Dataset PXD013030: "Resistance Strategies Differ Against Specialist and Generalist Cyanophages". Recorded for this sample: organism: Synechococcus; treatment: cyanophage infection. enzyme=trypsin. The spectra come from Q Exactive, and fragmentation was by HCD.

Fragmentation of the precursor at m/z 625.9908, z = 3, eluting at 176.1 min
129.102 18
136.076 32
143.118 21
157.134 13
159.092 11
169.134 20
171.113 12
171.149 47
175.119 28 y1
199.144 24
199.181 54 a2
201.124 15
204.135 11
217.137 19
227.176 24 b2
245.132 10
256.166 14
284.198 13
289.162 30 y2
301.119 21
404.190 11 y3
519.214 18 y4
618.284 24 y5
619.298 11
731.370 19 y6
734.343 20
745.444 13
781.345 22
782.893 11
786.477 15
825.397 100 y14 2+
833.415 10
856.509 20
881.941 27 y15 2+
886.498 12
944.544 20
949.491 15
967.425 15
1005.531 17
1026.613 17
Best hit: ILSGDRDLFQLVDDNR (high)
PTMs: none
Theoretical neutral mass: 1874.9486 Da
Bond coverage: 8 of 15
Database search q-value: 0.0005